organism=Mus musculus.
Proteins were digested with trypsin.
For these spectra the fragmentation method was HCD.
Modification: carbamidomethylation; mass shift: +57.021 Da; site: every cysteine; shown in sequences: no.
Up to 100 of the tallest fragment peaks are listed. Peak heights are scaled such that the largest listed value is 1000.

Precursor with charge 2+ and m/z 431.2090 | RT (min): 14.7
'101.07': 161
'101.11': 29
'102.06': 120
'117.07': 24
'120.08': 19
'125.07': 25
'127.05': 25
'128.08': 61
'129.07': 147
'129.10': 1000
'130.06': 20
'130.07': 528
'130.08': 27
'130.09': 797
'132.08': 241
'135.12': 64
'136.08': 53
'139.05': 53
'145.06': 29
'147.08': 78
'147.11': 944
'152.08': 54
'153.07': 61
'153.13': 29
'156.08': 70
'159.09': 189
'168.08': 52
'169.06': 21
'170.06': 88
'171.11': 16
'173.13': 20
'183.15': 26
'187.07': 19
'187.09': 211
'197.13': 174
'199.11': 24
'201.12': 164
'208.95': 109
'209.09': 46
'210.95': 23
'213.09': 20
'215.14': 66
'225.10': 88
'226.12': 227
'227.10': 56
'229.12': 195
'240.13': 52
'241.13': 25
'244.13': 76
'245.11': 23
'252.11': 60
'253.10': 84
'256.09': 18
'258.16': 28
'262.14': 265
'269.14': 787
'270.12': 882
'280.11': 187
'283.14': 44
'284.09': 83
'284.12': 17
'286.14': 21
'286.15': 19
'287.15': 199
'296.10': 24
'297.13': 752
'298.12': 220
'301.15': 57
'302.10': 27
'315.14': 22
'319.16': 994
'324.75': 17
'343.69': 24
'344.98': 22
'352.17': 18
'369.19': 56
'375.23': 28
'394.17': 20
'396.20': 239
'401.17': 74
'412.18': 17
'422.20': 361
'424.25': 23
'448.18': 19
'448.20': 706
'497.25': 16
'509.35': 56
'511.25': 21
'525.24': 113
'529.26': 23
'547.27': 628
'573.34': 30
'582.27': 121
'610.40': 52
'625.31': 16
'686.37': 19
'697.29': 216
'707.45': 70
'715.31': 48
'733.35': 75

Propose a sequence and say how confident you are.
QWVEGDK, high

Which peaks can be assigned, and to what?
101.07 [a1]; 101.11 [imm K]; 102.06 [imm E]; 129.10 [y1-18]; 130.09 [y1-17]; 147.11 [y1]; 159.09 [imm W]; 169.06 [int. EG-18]; 187.07 [int. EG]; 201.12 [int. VE-28]; 229.12 [int. VE]; 244.13 [y2-18]; 245.11 [y2-17]; 258.16 [int. WV-28]; 262.14 [y2]; 284.09 [int. EGD-18]; 286.14 [int. VEG]; 286.15 [int. WV]; 287.15 [a2]; 297.13 [b2-18]; 298.12 [b2-17]; 301.15 [y3-18]; 302.10 [int. EGD]; 315.14 [b2]; 319.16 [y3]; 396.20 [b3-18]; 401.17 [int. VEGD]; 422.20 [parent-18(2+)]; 448.20 [y4]; 525.24 [b4-18]; 529.26 [y5-18]; 547.27 [y5]; 582.27 [b5-18]; 697.29 [b6-18]; 715.31 [b6]; 733.35 [y6]